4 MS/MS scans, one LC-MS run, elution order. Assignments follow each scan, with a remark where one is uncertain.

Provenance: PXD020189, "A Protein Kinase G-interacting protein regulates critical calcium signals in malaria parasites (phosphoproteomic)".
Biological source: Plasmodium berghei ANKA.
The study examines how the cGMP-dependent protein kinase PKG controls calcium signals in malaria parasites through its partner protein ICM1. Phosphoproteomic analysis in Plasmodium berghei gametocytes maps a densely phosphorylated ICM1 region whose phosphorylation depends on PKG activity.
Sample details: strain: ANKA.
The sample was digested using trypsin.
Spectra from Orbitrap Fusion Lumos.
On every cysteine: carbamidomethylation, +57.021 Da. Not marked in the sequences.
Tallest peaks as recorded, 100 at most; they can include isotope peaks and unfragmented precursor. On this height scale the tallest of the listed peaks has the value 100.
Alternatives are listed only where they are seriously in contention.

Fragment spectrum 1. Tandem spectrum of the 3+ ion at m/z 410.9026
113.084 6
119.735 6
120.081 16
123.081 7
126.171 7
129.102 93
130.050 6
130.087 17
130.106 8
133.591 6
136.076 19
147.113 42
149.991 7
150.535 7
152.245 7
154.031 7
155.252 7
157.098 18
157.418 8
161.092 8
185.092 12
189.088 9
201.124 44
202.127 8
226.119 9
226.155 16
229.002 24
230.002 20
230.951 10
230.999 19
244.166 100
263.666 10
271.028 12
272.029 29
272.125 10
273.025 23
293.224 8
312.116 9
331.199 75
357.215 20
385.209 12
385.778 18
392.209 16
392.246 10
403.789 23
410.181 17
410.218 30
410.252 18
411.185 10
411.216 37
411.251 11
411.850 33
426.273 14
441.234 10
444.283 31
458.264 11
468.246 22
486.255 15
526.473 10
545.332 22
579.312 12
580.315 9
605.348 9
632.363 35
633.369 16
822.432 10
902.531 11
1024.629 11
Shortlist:
- IKDLESTLSPK (high, 95%)
PTMs: none; Protein match: WD repeat-containing protein 65, putative (PBANKA_1035700, A0A509AL87); Measured neutral mass: 1229.686 Da
Ions assigned: 113.084 [b2-NH3++] | 129.102 [y1-H2O+] | 130.087 [y1-NH3+] | 130.106 [y1-H2O+ isotope] | 147.113 [y1+] | 157.098 [y3-H2O++] | 226.155 [y2-H2O+] | 244.166 [y2+] | 331.199 [y3+] | 357.215 [b3+] | 385.209 [b7-H2O++] | 426.273 [y4-H2O+] | 444.283 [y4+] | 486.255 [y9-H2O++] | 545.332 [y5+] | 632.363 [y6+] | 633.369 [y6+ isotope]

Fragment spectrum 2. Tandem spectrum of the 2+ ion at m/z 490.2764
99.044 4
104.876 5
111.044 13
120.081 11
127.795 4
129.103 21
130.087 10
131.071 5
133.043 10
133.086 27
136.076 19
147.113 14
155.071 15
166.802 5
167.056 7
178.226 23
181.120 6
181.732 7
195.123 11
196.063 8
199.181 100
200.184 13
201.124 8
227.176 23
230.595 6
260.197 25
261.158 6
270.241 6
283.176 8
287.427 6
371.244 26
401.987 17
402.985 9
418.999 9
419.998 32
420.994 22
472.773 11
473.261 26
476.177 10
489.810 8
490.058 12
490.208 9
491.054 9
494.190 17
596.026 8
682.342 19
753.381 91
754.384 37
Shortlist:
- LIAGYSDIK (moderate, 75%)
- something unlisted (very low, 25%)
Measured neutral mass: 978.538 Da
Ions assigned: 129.103 [y1-H2O+] | 130.087 [y1-NH3+] | 136.076 [Imm-Y] | 147.113 [y1+] | 199.181 [a2+] | 200.184 [a2+ isotope] | 227.176 [b2+] | 260.197 [y2+] | 682.342 [y6+] | 753.381 [y7+] | 754.384 [y7+ isotope]

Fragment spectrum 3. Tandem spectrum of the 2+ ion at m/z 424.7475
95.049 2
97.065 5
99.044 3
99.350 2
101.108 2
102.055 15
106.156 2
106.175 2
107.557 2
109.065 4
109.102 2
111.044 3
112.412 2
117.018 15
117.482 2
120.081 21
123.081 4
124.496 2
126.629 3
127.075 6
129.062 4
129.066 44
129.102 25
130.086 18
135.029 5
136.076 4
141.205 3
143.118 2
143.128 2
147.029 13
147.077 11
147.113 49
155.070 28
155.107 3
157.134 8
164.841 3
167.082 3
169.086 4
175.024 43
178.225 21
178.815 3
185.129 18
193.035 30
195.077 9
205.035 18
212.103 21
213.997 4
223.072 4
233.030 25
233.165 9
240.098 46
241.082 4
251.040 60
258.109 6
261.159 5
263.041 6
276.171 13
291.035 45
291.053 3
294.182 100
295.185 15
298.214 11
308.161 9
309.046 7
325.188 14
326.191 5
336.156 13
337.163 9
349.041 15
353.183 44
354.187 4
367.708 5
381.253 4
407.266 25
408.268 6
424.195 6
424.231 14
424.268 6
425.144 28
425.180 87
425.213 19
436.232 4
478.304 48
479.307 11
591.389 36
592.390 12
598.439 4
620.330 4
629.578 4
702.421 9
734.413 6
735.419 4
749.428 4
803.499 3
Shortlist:
- EQLAIFK (high, 95%)
PTMs: none; Protein match: Structural maintenance of chromosomes protein 1, putative (PBANKA_0917500, A0A509APU6); Measured neutral mass: 847.480 Da
Ions assigned: 101.108 [Imm-K] | 102.055 [a1+] | 120.081 [Imm-F] | 129.102 [y1-H2O+] | 130.086 [y1-NH3+] | 147.113 [y1+] | 240.098 [b2-H2O+] | 241.082 [b2-NH3+] | 258.109 [b2+] | 276.171 [y2-H2O+] | 294.182 [y2+] | 295.185 [y2+ isotope] | 298.214 [int. LAI] | 353.183 [b3-H2O+] | 354.187 [b3-H2O+ isotope] | 407.266 [y3+] | 408.268 [y3+ isotope] | 478.304 [y4+] | 479.307 [y4+ isotope] | 591.389 [y5+] | 592.390 [y5+ isotope] | 702.421 [y6-NH3+]

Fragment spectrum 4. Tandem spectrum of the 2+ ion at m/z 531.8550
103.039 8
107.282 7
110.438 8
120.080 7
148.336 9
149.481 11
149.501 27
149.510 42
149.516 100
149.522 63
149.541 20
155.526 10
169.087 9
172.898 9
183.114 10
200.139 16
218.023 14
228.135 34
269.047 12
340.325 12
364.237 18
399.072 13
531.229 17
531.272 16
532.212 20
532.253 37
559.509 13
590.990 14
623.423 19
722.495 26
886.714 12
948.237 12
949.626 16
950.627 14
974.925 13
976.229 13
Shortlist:
- INLVLHIIK (moderate, 75%)
- something unlisted (very low, 25%)
Measured neutral mass: 1061.695 Da
Ions assigned: 200.139 [a2+] | 228.135 [b2+] | 623.423 [y5+] | 722.495 [y6+] | 949.626 [y8+] | 950.627 [y8+ isotope]